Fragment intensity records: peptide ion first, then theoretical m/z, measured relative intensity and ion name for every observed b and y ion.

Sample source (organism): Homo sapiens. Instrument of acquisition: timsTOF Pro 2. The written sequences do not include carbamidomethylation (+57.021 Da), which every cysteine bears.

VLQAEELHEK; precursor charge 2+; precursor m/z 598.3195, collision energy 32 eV
(276.155 89) y2
(341.218 32) b3
(413.214 74) y3
(526.298 80) y4
(655.341 60) y5
(783.425 15) b7
(784.384 60) y6
(855.421 35) y7
(920.484 62) b8
(983.479 100) y8
(1096.563 56) y9

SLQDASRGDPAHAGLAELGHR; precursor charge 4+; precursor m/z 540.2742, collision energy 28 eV
(329.182 24) b3
(369.199 36) y3
(426.738 23) y8^2
(444.209 35) b4
(482.283 11) y4
(530.786 45) y10^2
(566.305 24) y11^2
(611.326 29) y5
(614.831 100) y12^2
(653.810 57) b13^2
(672.344 36) y13^2
(682.321 41) b14^2
(682.363 45) y6
(700.855 28) y14^2
(738.863 30) b15^2
(795.447 33) y7
(822.422 9) y16^2
(838.903 21) b17^2
(852.469 69) y8
(923.506 36) y9
(930.428 26) b9
(1060.565 17) y10
(1098.517 10) b11
(1131.602 21) y11
(1400.703 4) y14

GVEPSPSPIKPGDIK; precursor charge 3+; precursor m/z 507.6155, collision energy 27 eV
(260.197 54) y2
(383.193 38) b4
(434.269 36) y8^2
(477.785 59) y9^2
(526.311 77) y10^2
(529.298 23) y5
(545.301 12) b11^2
(569.827 34) y11^2
(618.353 100) y12^2
(657.393 31) y6
(682.875 67) y13^2
(770.477 15) y7
(867.530 57) y8
(954.562 24) y9
(992.541 27) b10
(1051.615 22) y10
(1138.647 38) y11

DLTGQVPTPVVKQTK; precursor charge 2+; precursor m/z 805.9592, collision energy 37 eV
(330.166 44) b3
(376.219 73) y3
(515.246 45) b5
(603.382 60) y5
(614.314 73) b6
(799.504 59) y7
(812.415 35) b8
(900.551 75) y8
(997.604 100) y9
(1096.672 42) y10
(1107.604 28) b11
(1363.758 23) b13
(1382.800 32) y13

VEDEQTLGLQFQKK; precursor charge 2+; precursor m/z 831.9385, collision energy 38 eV
(229.118 36) b2
(275.208 80) y2
(344.145 97) b3
(403.266 76) y3
(473.188 81) b4
(550.335 73) y4
(601.246 63) b5
(678.393 29) y5
(702.294 100) b6
(791.477 61) y6
(848.499 67) y7
(961.583 52) y8
(985.484 32) b9
(1062.631 67) y9
(1113.542 71) b10
(1190.689 57) y10
(1319.732 73) y11
(1388.669 76) b12

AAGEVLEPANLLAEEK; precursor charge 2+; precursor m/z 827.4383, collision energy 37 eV
(329.146 21) b4
(428.214 60) b5
(476.235 33) y4
(541.298 28) b6
(589.319 24) y5
(670.341 20) b7
(702.403 13) y6
(887.483 11) y8
(984.536 74) y9
(1065.557 5) b11
(1113.579 100) y10
(1178.642 19) b12
(1226.663 54) y11
(1249.679 28) b13
(1325.731 27) y12
(1454.774 28) y13

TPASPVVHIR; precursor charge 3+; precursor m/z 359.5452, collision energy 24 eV
(213.135 8) y3^2
(288.203 9) y2
(357.177 13) b4
(360.729 39) y6^2
(404.245 19) y7^2
(425.262 52) y3
(439.764 8) y8^2
(454.230 2) b5
(488.290 8) y9^2
(524.330 100) y4
(553.298 7) b6
(623.399 46) y5
(652.366 5) b7
(720.452 60) y6
(807.484 28) y7
(878.521 10) y8

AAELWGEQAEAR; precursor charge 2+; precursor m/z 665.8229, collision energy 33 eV
(246.156 17) y2
(272.124 51) b3
(375.199 18) y3
(385.208 38) b4
(446.236 24) y4
(571.287 33) b5
(574.294 17) y5
(628.309 15) b6
(703.337 21) y6
(757.352 9) b7
(760.358 100) y7
(885.410 10) b8
(946.438 50) y8
(956.447 20) b9
(1059.522 19) y9
(1085.490 19) b10
(1188.564 20) y10

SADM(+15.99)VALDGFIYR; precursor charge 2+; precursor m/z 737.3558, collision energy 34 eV
(421.139 88) b4
(451.266 79) y3
(520.207 64) b5
(591.244 87) b6
(598.335 91) y4
(655.356 43) y5
(704.328 100) b7
(770.383 69) y6
(819.355 72) b8
(883.467 37) y7
(954.504 70) y8
(1053.573 40) y9
(1136.529 15) b11
(1200.608 16) y10

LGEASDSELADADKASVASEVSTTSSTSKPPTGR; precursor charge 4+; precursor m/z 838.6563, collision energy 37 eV
(300.155 91) b3
(333.188 56) y3
(371.193 47) b4
(458.225 100) b5
(527.294 86) y5
(573.251 35) b6
(653.833 26) y13^2
(655.389 52) y6
(703.368 17) y14^2
(737.339 44) b15^2
(742.421 23) y7
(767.889 23) y15^2
(780.855 77) b16^2
(789.326 41) b8
(811.405 59) y16^2
(830.389 8) b17^2
(843.468 8) y8
(846.924 46) y17^2
(865.908 30) b18^2
(896.458 35) y18^2
(902.410 41) b9
(939.974 56) y19^2
(973.447 35) b10
(973.945 42) b20^2
(975.492 50) y20^2
(1017.532 52) y10
(1039.540 68) y21^2
(1088.474 8) b11
(1097.053 47) y22^2
(1117.519 53) b23^2
(1118.580 36) y11
(1159.511 17) b12
(1219.628 17) y12
(1461.689 42) b30^2

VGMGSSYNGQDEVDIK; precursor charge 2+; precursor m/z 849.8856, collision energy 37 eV
(260.197 74) y2
(345.159 46) b4
(375.224 81) y3
(432.191 57) b5
(474.292 58) y4
(519.223 47) b6
(603.335 35) y5
(682.286 59) b7
(718.362 15) y6
(796.329 41) b8
(846.420 51) y7
(853.351 51) b9
(903.442 81) y8
(981.409 35) b10
(1017.485 53) y9
(1180.548 33) y10
(1267.580 73) y11
(1324.547 44) b13
(1354.612 44) y12
(1411.634 41) y13
(1439.574 100) b14
(1552.658 28) b15

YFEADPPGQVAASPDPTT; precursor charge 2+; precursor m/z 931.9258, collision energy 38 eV
(311.139 66) b2
(318.166 22) y3
(433.193 52) y4
(440.182 66) b3
(511.219 50) b4
(530.246 87) y5
(617.278 46) y6
(626.246 100) b5
(688.315 52) y7
(759.352 79) y8
(820.351 31) b7
(858.420 92) y9
(877.373 65) b8
(1005.431 44) b9
(1104.500 25) b10
(1140.553 9) y12
(1175.537 29) b11
(1237.606 48) y13
(1246.574 41) b12
(1333.606 36) b13
(1352.633 9) y14
(1545.686 21) b15

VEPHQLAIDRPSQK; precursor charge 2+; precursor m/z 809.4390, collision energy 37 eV
(463.230 73) b4
(591.289 56) b5
(615.357 11) y5
(704.373 69) b6
(730.384 59) y6
(775.410 76) b7
(843.468 100) y7
(888.494 24) b8
(914.505 81) y8
(1027.589 50) y9
(1155.648 55) y10
(1159.622 24) b10
(1389.760 75) y12

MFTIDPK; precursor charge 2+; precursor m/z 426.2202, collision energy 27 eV
(244.166 62) y2
(279.116 9) b2
(359.193 14) y3
(380.164 2) b3
(472.277 18) y4
(493.248 1) b4
(573.324 100) y5
(608.275 8) b5
(720.393 76) y6